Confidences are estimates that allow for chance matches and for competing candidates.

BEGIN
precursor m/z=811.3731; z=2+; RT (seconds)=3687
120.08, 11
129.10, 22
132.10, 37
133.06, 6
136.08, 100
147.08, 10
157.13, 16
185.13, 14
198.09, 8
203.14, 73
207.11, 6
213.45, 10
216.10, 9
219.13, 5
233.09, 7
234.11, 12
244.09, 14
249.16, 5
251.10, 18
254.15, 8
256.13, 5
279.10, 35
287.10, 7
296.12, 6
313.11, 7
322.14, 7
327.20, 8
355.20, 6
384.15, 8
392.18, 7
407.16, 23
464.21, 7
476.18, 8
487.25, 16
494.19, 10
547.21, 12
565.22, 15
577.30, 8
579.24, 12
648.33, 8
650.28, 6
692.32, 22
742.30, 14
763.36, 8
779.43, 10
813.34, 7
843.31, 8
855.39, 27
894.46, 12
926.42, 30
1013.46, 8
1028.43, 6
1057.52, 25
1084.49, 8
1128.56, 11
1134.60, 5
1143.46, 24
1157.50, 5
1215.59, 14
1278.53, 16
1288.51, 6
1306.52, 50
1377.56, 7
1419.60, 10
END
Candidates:
1. YDQSAYDGKDYIAL | 0.99
Modifications: none
Chemical formula: C73H104N16O26
Precursor error: +0.5 ppm
Intensity explained: 62%
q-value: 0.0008
Protein match: HLA class I histocompatibility antigen, C alpha chain (HLA-C, P10321)
Location: 137-150
Taxon: Homo sapiens
Labelled peaks:
imm. Y: 136.08
y2: 203.14
b11: 1306.52
y1: 132.10
b2: 279.10
y9: 1057.52
b10: 1143.46
b3: 407.16
a2: 251.10
a11: 1278.53
b5: 565.22
int. DQ: 244.09
y2-H2O: 185.13
y11: 1215.59
y8: 894.46
b5-H2O: 547.21
y10: 1128.56
b12: 1419.60
b4: 494.19
y7: 779.43
int. QS: 216.10
int. QS-H2O: 198.09
b4-H2O: 476.18
b7: 843.31
int. DYI: 392.18
int. SAY: 322.14
int. YDGK: 464.21
b9: 1028.43
b11-H2O: 1288.51
Another precursor seems to contribute: TPGVFIGKGFEPGVTN [z=2] - y1 133.06, y2 234.11, b3 256.13, b4 355.20, y5 487.25, y7 763.36

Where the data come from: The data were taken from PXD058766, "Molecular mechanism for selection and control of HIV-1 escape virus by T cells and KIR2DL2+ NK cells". Organisms in this study: Homo sapiens and Human immunodeficiency virus 1. Sample preparation did not include digestion with a protease. MS/MS acquired on Q Exactive HF.